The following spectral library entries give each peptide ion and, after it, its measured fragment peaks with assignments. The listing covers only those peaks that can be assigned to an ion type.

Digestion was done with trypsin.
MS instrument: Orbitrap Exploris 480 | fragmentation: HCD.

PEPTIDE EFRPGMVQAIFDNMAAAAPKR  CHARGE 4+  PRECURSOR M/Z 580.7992
101.072 47 imm Q
104.054 61 imm M
120.082 41 imm F
175.121 34 y1+
377.148 29 internal FDN
400.269 33 y3+
465.257 22 y9++
471.307 56 y4+
473.240 31 b8++
508.758 22 b9++
522.774 42 y10++
542.344 60 y5+
569.288 30 b5-H2O+
596.303 72 y11++
613.382 100 y6+
652.846 28 y12++
684.422 83 y7+
688.377 58 y13++
688.885 87 y13++ isotope
689.390 94 y13++ 2nd isotope
700.332 77 b6-H2O+
718.336 93 b6+
743.883 23 y14-NH3++
789.415 21 a7+
799.401 25 b7-H2O+
815.464 21 y8+
817.412 52 b7+
929.502 27 y9+
945.466 24 b8+
1016.509 31 b9+
How sure: 0.99

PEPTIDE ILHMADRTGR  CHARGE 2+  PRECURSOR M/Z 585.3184
110.072 32 imm H
112.088 7 imm R-NH3
175.120 16 y1+
199.182 14 a2+
232.142 4 y2+
269.107 7 internal HM
333.190 13 y3+
364.236 41 b3+
403.701 3 y7++
455.172 9 internal HMAD
463.228 4 y8-H2O++
463.719 78 y8-NH3++
472.231 100 y8++
489.292 35 y4+
520.259 15 y9-NH3++
528.775 42 y9++
566.309 4 b5+
576.313 28 prec-H2O++
576.805 61 prec-NH3++
658.332 18 y6-NH3+
675.353 8 y6+
681.341 25 b6+
788.383 7 y7-H2O+
789.372 31 y7-NH3+
806.400 18 y7+
926.424 16 y8-NH3+
943.453 6 y8+
967.515 4 a9+
995.504 12 b9+
How sure: 0.99

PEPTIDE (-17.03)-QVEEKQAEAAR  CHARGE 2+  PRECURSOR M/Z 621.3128
102.056 16 imm E
175.120 39 y1+
183.115 14 a2+
211.108 9 b2+
240.137 20 internal EK-H2O
258.147 7 internal EK
259.094 8 internal EE
317.195 18 y3+
340.152 15 b3+
387.220 19 y7++
442.729 8 y8-H2O++
446.234 21 y4+
451.740 23 y8++
507.260 13 y9-H2O++
517.275 74 y5+
579.285 8 b5-H2O+
612.302 38 prec-H2O++
612.794 35 prec-NH3++
628.313 12 y6-NH3+
645.334 100 y6+
707.348 9 b6-H2O+
725.344 8 b6+
773.436 38 y7+
902.475 13 y8+
How sure: 0.99

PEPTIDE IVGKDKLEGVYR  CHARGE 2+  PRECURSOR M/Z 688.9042
175.120 15 y1+
185.166 36 a2+
213.162 12 b2+
494.274 17 y4+
513.310 11 b5+
582.826 100 y10++
623.316 21 y5+
632.361 62 y11++
736.400 30 y6+
864.500 36 y7+
979.523 52 y8+
1164.645 52 y10+
How sure: 0.99